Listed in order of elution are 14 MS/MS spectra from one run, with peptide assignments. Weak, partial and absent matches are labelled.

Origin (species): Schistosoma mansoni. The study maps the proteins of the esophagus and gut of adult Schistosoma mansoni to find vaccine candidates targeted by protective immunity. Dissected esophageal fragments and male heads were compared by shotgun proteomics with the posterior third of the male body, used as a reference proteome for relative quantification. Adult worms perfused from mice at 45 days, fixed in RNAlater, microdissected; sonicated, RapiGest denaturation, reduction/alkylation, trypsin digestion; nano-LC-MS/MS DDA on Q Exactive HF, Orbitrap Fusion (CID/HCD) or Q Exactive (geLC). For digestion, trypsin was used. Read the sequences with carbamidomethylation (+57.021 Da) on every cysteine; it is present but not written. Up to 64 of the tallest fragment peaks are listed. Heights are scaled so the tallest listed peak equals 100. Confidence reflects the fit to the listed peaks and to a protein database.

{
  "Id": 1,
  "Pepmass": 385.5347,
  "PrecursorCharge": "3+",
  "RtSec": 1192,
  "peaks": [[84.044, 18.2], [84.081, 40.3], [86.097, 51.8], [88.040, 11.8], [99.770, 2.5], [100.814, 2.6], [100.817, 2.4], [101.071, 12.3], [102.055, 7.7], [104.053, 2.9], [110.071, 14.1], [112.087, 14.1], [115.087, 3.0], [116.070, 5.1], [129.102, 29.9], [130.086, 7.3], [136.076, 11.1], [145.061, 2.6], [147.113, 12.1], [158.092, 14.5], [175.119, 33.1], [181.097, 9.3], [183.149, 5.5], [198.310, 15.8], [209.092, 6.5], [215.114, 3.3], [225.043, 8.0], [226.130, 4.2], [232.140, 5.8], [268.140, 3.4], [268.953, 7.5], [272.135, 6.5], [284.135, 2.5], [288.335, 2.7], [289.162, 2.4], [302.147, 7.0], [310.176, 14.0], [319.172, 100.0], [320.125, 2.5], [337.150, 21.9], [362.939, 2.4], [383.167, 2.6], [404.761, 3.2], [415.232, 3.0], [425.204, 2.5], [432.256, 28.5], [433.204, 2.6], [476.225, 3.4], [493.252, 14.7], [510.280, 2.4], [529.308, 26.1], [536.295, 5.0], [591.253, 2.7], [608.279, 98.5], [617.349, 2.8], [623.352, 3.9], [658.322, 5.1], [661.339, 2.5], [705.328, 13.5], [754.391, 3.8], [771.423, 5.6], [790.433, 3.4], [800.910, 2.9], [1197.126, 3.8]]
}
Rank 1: EPQRDPISGR (99%)
Modifications: none; Molecular formula: C47H79N17O17; Backbone bonds with an ion: 5 of 9; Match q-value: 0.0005; Taxon: Schistosoma mansoni
Peak annotations: 84.04 (immonium E-H2O), 86.10 (immonium L/I), 88.04 (immonium D), 101.07 (immonium Q), 102.06 (a1), 112.09 (immonium R-NH3), 145.06 (SG internal), 158.09 (y1-NH3), 175.12 (y1), 209.09 (b2-H2O), 215.11 (y2-NH3), 232.14 (y2), 272.14 (RD internal), 302.15 (y3-NH3), 319.17 (y3), 337.15 (b3-H2O), 415.23 (y4-NH3), 432.26 (y4), 493.25 (b4-H2O), 529.31 (y5), 608.28 (b5-H2O), 705.33 (b6-H2O)

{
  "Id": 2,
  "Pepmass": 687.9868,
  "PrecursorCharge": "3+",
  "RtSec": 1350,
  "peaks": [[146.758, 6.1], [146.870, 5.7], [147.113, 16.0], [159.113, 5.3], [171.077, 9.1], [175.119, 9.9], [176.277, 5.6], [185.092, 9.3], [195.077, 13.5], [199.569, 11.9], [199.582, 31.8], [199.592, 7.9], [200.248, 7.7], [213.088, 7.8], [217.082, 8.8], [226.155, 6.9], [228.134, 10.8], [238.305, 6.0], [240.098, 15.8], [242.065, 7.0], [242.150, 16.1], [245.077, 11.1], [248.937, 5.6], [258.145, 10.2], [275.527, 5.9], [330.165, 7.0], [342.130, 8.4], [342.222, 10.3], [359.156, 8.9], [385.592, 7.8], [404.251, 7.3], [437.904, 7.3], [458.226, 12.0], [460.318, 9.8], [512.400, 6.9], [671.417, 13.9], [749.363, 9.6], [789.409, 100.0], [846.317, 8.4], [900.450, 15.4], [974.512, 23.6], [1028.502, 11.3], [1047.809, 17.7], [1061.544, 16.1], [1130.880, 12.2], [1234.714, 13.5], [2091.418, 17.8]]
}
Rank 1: [-17.0265]-QTEQSVDETSPKDETKEK (90%)
Modifications: cyclisation to pyroglutamate on the N-terminus; Molecular formula: C84H136N22O38; Backbone bonds with an ion: 7 of 17; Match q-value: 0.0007; Taxon: Schistosoma mansoni
Peak annotations: 147.11 (y1), 185.09 (a2), 195.08 (b2-H2O), 213.09 (b2), 258.15 (y2-H2O), 342.13 (b3), 359.16 (TEQ internal), 404.25 (y3), 749.36 (y6), 974.51 (y8), 1061.54 (y9)

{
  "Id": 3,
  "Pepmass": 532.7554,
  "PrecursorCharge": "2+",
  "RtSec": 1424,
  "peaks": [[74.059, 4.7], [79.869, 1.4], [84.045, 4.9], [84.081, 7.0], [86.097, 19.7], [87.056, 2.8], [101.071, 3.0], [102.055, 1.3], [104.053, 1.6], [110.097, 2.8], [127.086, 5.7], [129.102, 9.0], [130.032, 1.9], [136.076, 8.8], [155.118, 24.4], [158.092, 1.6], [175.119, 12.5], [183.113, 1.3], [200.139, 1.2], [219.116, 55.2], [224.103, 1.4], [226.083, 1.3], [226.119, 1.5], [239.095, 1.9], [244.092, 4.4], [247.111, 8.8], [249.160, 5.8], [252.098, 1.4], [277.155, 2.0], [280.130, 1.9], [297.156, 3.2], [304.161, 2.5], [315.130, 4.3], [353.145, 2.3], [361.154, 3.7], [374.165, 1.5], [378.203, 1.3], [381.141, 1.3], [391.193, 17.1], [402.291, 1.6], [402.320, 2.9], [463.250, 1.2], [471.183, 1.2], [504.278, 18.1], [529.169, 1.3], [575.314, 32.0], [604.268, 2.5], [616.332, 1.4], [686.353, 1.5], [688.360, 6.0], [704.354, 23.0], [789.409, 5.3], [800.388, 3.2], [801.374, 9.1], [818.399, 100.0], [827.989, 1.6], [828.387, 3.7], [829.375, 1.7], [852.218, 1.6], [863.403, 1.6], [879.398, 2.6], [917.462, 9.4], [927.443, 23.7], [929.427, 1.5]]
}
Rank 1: M[+15.9949]VNEALSER (99%)
Modifications: oxidation on M1; Molecular formula: C42H73N13O17S; Backbone bonds with an ion: 8 of 8; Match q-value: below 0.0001
Peak annotations: 84.05 (immonium E-H2O), 86.10 (immonium L/I), 87.06 (immonium N), 102.06 (immonium E), 104.05 (immonium M), 158.09 (y1-NH3), 175.12 (y1), 183.11 (b2-CH4SO), 219.12 (a2), 226.08 (NE-H2O internal), 244.09 (NE internal), 247.11 (b2), 297.16 (b3-CH4SO), 304.16 (y2), 315.13 (NEA internal), 361.15 (b3), 374.17 (y3-NH3), 391.19 (y3), 504.28 (y4), 575.31 (y5), 686.35 (y6-H2O), 704.35 (y6), 800.39 (y7-H2O), 801.37 (y7-NH3), 818.40 (y7), 917.46 (y8)

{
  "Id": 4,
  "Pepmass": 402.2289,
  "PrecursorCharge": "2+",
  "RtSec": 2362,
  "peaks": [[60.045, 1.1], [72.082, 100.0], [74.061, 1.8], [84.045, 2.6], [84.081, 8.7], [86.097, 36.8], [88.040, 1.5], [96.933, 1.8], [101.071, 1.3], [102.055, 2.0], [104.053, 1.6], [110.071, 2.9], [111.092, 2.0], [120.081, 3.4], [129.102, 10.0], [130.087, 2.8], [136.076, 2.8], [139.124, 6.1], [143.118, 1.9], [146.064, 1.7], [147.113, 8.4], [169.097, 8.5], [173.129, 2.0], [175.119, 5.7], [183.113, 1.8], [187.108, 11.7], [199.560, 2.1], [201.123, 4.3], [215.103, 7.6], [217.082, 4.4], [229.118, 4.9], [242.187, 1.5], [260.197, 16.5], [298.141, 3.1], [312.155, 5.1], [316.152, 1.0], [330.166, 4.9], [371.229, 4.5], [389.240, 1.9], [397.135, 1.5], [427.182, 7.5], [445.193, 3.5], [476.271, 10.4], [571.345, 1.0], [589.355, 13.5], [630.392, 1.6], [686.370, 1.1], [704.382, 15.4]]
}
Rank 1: VDLSELK (95%)
Modifications: none; Molecular formula: C35H62N8O13; Backbone bonds with an ion: 6 of 6; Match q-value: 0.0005
Peak annotations: 60.05 (immonium S), 72.08 (immonium V), 84.05 (immonium E-H2O), 84.08 (immonium K-NH3), 86.10 (immonium L/I), 88.04 (immonium D), 102.06 (immonium E), 129.10 (y1-H2O), 130.09 (y1-NH3), 147.11 (y1), 173.13 (LS-CO internal), 183.11 (LS-H2O internal), 187.11 (a2), 201.12 (LS internal), 215.10 (b2), 217.08 (SE internal), 229.12 (DL internal), 242.19 (y2-H2O), 260.20 (y2), 298.14 (DLS-H2O internal), 312.16 (LSE-H2O internal), 316.15 (DLS internal), 330.17 (LSE internal), 371.23 (y3-H2O), 389.24 (y3), 445.19 (DLSE internal), 476.27 (y4), 571.35 (y5-H2O), 589.36 (y5), 686.37 (y6-H2O), 704.38 (y6)

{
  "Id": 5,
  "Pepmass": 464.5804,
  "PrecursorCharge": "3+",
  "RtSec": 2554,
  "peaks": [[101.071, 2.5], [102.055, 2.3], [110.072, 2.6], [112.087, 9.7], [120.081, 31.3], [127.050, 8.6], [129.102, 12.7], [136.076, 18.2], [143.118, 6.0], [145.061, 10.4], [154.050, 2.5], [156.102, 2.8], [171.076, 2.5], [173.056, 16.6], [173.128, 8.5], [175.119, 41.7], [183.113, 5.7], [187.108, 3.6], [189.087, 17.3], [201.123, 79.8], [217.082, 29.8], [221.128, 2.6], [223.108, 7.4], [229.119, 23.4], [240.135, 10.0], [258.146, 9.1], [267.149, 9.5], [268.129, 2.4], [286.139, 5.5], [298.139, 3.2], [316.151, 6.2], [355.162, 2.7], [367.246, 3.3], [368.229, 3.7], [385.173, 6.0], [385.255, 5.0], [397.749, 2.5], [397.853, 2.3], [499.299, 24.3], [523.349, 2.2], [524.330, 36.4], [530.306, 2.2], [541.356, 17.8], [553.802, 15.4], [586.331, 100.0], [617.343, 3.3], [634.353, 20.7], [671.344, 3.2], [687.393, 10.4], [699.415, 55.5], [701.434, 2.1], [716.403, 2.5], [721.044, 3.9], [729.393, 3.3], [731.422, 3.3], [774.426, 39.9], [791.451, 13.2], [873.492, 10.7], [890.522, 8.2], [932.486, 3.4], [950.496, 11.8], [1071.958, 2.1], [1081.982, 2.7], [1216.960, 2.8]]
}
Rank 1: DGLSEVSYPLRR (99%)
Modifications: none; Molecular formula: C60H98N18O20; Backbone bonds with an ion: 6 of 11; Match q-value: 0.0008; Taxon: Schistosoma mansoni
Peak annotations: 102.06 (immonium E), 112.09 (immonium R-NH3), 136.08 (immonium Y), 145.06 (a2), 173.06 (b2), 175.12 (y1), 258.15 (a3), 268.13 (b3-H2O), 286.14 (b3), 298.14 (SEV-H2O internal), 316.15 (SEV internal), 355.16 (b4-H2O), 367.25 (PLR internal), 523.35 (y4-H2O), 524.33 (y4-NH3), 530.31 (YPLR internal), 541.36 (y4), 553.80 (y9++), 687.39 (y5-NH3), 774.43 (y6-NH3), 791.45 (y6), 873.49 (y7-NH3), 890.52 (y7)
Apparently also in the isolation window: DIISGGPIR, 2+, precursor 464.27. Ions: 229.12 (b2), 385.26 (y3), 499.30 (y5), 586.33 (y6), 699.42 (y7)

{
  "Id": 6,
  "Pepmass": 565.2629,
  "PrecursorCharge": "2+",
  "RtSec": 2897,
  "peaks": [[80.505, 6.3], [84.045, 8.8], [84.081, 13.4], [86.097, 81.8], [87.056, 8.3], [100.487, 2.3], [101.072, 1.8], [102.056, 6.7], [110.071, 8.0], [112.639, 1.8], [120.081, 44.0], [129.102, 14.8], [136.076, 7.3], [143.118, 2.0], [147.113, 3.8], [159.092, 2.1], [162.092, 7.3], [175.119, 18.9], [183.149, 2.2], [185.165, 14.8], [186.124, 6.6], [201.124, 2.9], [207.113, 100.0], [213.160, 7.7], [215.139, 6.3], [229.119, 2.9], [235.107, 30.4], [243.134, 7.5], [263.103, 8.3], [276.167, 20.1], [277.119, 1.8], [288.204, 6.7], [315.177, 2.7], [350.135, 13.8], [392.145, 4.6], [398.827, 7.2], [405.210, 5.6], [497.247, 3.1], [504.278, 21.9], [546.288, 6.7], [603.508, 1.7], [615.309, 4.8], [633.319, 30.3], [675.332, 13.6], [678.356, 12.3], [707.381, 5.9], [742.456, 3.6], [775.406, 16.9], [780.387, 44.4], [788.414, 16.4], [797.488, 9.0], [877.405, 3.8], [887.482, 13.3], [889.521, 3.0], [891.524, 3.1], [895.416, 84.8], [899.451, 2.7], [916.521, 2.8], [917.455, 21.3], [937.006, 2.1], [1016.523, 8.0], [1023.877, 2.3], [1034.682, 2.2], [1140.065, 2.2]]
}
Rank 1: SFDFEVETR (99%)
Modifications: none; Molecular formula: C50H72N12O18; Backbone bonds with an ion: 7 of 8; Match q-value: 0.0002; Taxon: Schistosoma mansoni
Peak annotations: 84.05 (immonium E-H2O), 102.06 (immonium E), 120.08 (immonium F), 175.12 (y1), 201.12 (EV-CO internal), 207.11 (a2), 229.12 (EV internal), 235.11 (b2), 263.10 (FD internal), 276.17 (y2), 277.12 (FE internal), 350.14 (b3), 392.15 (DFE internal), 405.21 (y3), 504.28 (y4), 615.31 (y5-H2O), 633.32 (y5), 780.39 (y6), 877.41 (y7-H2O), 895.42 (y7)
Apparently also in the isolation window: GPARDPLPLPPSVGYR, 3+, precursor 564.65. Ions: 497.25 (b5), 678.36 (y6), 707.38 (b7), 775.41 (y7)

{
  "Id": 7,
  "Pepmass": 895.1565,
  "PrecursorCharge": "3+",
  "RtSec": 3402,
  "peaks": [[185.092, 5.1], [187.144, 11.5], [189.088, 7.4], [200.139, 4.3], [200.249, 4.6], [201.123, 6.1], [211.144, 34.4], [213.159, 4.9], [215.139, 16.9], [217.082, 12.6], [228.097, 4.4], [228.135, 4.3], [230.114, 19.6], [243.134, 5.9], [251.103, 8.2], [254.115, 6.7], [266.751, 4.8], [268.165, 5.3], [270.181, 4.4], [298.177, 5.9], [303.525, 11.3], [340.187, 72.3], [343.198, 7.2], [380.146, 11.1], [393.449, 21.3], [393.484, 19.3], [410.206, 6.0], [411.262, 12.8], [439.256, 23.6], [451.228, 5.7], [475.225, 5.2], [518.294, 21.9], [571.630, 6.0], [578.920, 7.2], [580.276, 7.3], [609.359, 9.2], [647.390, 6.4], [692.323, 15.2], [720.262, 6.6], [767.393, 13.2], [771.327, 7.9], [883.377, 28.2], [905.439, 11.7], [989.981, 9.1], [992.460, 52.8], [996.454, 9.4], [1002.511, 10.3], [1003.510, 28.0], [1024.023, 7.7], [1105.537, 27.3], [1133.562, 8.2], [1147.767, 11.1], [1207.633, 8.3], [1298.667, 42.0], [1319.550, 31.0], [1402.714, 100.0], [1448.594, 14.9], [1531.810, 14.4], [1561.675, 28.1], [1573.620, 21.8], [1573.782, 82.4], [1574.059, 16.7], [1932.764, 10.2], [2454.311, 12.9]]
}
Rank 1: LGVPLEVSGTTVKPSILSNVQNESSK (90%)
Modifications: none; Molecular formula: C116H199N31O41; Backbone bonds with an ion: 7 of 25; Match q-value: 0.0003
Peak annotations: 270.18 (b3), 298.18 (PSI internal), 340.19 (PLE internal), 411.26 (PSIL internal), 439.26 (VPLE internal), 609.36 (b6), 692.32 (y6), 905.44 (y8), 992.46 (y9), 1105.54 (y10), 1207.63 (y23++), 1402.71 (y13)

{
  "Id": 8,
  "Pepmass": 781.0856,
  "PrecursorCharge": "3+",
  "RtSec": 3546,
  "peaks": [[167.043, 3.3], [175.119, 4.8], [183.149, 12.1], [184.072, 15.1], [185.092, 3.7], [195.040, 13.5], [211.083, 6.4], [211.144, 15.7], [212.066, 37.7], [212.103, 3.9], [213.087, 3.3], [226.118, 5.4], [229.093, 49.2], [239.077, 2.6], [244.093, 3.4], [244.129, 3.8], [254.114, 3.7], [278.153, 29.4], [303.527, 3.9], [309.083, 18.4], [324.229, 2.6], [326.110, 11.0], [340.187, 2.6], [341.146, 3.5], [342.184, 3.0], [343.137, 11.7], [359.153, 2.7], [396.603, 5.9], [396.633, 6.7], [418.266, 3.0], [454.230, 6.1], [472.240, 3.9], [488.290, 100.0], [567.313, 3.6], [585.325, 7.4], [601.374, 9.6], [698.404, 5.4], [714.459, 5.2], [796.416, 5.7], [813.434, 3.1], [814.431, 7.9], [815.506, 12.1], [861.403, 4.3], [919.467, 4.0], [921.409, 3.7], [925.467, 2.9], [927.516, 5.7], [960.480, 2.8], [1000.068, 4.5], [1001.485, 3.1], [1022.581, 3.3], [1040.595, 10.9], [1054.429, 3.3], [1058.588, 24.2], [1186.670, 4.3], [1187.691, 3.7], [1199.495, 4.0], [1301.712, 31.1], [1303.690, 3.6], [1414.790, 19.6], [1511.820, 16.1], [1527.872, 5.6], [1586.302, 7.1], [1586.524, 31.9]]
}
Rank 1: NNNPSSSILIDKNETLLPIMK (99%)
Modifications: none; Molecular formula: C101H173N27O34S; Backbone bonds with an ion: 11 of 20; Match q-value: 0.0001
Peak annotations: 183.15 (LP-CO internal), 185.09 (PS internal), 211.08 (b2-H2O), 211.14 (LP internal), 212.07 (b2-NH3), 212.10 (NP internal), 229.09 (b2), 244.09 (NE internal), 244.13 (DK internal), 278.15 (y2), 324.23 (LLP internal), 326.11 (b3-NH3), 342.18 (PIM internal), 343.14 (b3), 472.24 (PSSSI internal), 488.29 (y4), 585.33 (PSSSIL internal), 601.37 (y5), 714.46 (y6), 815.51 (y7), 927.52 (y8-NH3), 1000.07 (y18++), 1058.59 (y9), 1301.71 (y11), 1414.79 (y12), 1527.87 (y13)

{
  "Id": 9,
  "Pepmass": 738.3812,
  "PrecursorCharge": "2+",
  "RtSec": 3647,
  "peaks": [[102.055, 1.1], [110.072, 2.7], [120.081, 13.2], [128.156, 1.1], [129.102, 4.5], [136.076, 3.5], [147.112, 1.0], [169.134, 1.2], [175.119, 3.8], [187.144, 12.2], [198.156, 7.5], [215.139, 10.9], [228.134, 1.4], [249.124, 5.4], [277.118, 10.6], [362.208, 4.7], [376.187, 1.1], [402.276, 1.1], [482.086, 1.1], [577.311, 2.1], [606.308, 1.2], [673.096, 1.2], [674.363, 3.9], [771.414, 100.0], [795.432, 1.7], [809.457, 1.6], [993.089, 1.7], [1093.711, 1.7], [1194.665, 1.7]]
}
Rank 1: TLFEVDPPPGFTR (99%)
Modifications: none; Molecular formula: C69H102N16O20; Backbone bonds with an ion: 6 of 12; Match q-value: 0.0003; Taxon: Schistosoma mansoni
Peak annotations: 102.06 (immonium E), 120.08 (immonium F), 175.12 (y1), 187.14 (a2), 215.14 (b2), 249.12 (FT internal), 277.12 (FE internal), 362.21 (b3), 376.19 (FEV internal), 577.31 (y5), 674.36 (y6), 771.41 (y7)

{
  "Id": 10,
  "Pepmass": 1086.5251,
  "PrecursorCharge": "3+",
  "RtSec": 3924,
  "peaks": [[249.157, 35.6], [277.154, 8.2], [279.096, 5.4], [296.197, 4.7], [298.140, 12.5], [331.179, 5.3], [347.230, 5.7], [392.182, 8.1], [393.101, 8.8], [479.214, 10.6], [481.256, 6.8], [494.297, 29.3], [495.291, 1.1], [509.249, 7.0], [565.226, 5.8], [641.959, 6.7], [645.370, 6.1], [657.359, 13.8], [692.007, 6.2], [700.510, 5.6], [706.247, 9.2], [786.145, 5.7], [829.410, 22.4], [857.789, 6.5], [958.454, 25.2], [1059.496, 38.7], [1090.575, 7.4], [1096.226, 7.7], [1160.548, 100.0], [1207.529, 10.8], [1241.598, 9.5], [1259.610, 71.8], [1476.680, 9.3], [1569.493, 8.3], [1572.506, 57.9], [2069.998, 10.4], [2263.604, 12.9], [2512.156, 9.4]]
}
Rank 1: LYDSPAELQHGSNASDLSIVTTEGDYFSLK (90%)
Modifications: none; Molecular formula: C143H217N35O52; Backbone bonds with an ion: 12 of 29; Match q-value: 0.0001; Taxon: Schistosoma mansoni
Peak annotations: 249.16 (a2), 277.15 (b2), 279.10 (YD internal), 298.14 (PAE internal), 347.23 (y3), 392.18 (b3), 479.21 (b4), 494.30 (y4), 657.36 (y5), 829.41 (y7), 958.45 (y8), 1059.50 (y9), 1160.55 (y10), 1241.60 (y23++), 1259.61 (y11)

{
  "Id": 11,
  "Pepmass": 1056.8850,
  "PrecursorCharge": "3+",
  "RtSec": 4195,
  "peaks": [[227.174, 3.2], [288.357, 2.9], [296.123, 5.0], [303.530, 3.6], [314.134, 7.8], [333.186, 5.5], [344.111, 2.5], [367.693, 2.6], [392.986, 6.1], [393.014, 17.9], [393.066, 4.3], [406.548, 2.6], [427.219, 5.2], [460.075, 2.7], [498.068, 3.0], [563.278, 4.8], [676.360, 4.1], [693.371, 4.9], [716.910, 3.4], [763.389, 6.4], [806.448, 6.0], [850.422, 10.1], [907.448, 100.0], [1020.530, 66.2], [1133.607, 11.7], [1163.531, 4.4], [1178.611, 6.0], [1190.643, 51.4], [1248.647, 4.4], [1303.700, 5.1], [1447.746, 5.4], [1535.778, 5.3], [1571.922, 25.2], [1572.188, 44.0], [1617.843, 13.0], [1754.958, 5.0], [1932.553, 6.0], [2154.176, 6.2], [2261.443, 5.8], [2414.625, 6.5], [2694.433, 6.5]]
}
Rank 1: LITNNHLSDGLSLSSPSELGILGSSLTEASR (90%)
Modifications: none; Molecular formula: C134H226N38O50; Backbone bonds with an ion: 14 of 30; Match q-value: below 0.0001; Taxon: Schistosoma mansoni
Peak annotations: 227.17 (b2), 296.12 (PSE-H2O internal), 314.13 (PSE internal), 333.19 (y3), 427.22 (PSEL internal), 563.28 (y5), 676.36 (y6), 693.37 (b6), 763.39 (y7), 806.45 (b7), 850.42 (y8), 907.45 (y9), 1020.53 (y10), 1133.61 (y11), 1178.61 (b11), 1190.64 (y12), 1303.70 (y13), 1447.75 (b14-H2O), 1535.78 (b15-NH3)

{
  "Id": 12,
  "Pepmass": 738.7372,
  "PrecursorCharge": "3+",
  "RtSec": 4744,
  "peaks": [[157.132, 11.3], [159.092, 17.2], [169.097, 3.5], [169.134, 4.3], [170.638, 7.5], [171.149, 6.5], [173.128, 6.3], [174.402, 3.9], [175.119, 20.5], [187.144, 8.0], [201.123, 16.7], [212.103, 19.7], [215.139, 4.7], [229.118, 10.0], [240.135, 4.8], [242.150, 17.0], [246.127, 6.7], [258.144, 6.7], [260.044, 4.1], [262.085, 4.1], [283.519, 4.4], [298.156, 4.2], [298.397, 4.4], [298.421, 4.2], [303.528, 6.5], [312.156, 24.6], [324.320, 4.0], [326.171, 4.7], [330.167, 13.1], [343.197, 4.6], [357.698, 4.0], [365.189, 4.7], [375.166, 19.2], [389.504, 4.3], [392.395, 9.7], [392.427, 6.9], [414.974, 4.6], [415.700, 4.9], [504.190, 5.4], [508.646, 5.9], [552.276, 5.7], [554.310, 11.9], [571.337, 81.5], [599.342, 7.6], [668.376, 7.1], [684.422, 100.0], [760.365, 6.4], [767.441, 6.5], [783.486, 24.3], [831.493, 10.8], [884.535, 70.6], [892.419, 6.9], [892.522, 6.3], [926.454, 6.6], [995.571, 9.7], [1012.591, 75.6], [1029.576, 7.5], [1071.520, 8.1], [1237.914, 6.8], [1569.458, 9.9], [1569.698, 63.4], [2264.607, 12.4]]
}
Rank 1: LDTIQGSPNYLQTVLPLWR (99%)
Modifications: none; Molecular formula: C102H160N26O29; Backbone bonds with an ion: 9 of 18; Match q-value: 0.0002; Taxon: Schistosoma mansoni
Peak annotations: 159.09 (immonium W), 175.12 (y1), 187.14 (TI-CO internal), 201.12 (a2), 212.10 (PN internal), 215.14 (TI internal), 229.12 (b2), 242.15 (IQ internal), 312.16 (b3-H2O), 330.17 (b3), 343.20 (TIQ internal), 375.17 (PNY internal), 554.31 (y4-NH3), 571.34 (y4), 684.42 (y5), 783.49 (y6), 884.54 (y7), 926.45 (b9), 995.57 (y8-NH3), 1012.59 (y8), 1071.52 (b10-H2O)

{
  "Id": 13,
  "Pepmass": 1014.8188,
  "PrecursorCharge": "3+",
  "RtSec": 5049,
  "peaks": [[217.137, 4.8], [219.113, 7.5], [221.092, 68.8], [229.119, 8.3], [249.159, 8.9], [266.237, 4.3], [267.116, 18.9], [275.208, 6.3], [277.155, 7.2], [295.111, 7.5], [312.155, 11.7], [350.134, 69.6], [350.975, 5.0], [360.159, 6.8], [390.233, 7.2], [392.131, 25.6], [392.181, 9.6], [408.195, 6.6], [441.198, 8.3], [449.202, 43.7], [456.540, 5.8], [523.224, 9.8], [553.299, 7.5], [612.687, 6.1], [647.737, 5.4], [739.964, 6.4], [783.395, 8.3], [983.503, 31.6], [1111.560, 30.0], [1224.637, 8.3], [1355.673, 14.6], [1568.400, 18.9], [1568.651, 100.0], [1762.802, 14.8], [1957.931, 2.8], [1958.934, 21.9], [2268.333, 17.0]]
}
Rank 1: GYEVIYMIDPVDEYMLQSLTEYDKK (99%)
Modifications: none; Molecular formula: C138H208N28O45S2; Backbone bonds with an ion: 13 of 24; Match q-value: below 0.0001
Peak annotations: 221.09 (b2), 229.12 (EV internal), 267.12 (YM-CO internal), 275.21 (y2), 277.16 (y4++), 295.11 (YM internal), 312.16 (DPV internal), 350.13 (b3), 360.16 (MID internal), 390.23 (y3), 392.18 (YEV internal), 408.20 (IYM internal), 441.20 (PVDE internal), 449.20 (b4), 523.22 (YMID internal), 553.30 (y4), 783.40 (y6), 983.50 (y8), 1111.56 (y9), 1224.64 (y10), 1355.67 (y11), 1762.80 (y14), 1958.93 (y16)

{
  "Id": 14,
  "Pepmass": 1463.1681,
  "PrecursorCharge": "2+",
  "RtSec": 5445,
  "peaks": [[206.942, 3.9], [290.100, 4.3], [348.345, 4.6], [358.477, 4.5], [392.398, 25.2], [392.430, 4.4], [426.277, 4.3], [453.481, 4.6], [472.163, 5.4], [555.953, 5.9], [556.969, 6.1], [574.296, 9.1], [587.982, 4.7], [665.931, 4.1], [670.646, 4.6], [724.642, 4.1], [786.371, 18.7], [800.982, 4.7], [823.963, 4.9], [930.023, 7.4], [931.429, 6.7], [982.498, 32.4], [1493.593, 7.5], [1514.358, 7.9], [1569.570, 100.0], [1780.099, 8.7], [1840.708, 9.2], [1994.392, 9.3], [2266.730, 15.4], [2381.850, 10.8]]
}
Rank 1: DGFLSLMGEDLNM[+15.9949]FEDIPVPDNEVGR (30%); DGFLSLM[+15.9949]GEDLNMFEDIPVPDNEVGR (25%)
Peak annotations, taking the likeliest candidate: 574.30 (y5), 786.37 (y7), 982.50 (y9)